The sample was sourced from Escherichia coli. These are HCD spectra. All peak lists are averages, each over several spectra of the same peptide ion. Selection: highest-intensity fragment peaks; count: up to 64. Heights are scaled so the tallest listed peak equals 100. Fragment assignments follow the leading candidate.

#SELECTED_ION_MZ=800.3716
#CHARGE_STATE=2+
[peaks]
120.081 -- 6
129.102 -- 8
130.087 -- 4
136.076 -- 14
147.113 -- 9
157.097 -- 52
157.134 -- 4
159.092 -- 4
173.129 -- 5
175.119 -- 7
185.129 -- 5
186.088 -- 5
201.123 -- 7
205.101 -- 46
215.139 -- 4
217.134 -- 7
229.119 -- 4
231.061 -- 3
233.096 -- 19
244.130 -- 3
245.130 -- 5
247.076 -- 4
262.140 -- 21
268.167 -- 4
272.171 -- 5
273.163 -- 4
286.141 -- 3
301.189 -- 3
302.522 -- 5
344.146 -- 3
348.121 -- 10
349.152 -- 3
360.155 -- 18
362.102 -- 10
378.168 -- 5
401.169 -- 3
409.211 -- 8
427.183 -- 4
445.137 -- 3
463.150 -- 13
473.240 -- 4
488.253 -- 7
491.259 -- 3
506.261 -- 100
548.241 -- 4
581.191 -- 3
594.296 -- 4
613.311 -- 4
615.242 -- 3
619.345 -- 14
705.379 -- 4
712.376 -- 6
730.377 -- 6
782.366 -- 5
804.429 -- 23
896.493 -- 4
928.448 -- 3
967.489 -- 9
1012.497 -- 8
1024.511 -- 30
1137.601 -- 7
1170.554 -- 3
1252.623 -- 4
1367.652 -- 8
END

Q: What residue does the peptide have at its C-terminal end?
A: Lysine, K.

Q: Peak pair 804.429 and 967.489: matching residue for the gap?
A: Gap: 163.060 | Match: tyrosine (Y) | Residue mass: 163.063

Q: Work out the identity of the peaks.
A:
ion	m/z
y1	147.11
y2	262.14
y3	409.21
y4	506.26
y5	619.35
y7	804.43
y8	967.49
y9	1024.51
y10	1137.60
y11	1252.62
y12	1367.65
b2	233.10
b3	348.12
b4	463.15
y1-H2O	129.10
y1-NH3	130.09
y2-H2O	244.13
y4-H2O	488.25
y6-NH3	730.38
b4-H2O	445.14
b6-H2O	615.24
a2	205.10
int. GQ	186.09
int. DL-CO	201.12
int. PF-CO	217.13
int. DL	229.12
int. DD	231.06
int. PF	245.13
int. MD	247.08
int. DLG	286.14
int. DDL	344.15
int. YGQ	349.15
int. PFD	360.16
int. MDD	362.10
int. DDLG	401.17
int. LPFD	473.24
immonium F	120.08
immonium Y	136.08

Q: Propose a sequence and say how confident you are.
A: TMDDLGYGQLPFDK - 99%

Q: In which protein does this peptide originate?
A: Uncharacterized sulfatase YdeN (ydeN, P77318), residues 64 to 77.

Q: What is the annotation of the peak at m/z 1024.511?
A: The identity of the m/z 1024.511 peak is y9: the last 9 residues (GYGQLPFDK), charge 1+.

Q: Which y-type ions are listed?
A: y1, y2, y3, y4, y5, y7, y8, y9, y10, y11 and y12.

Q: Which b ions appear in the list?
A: b2, b3 and b4.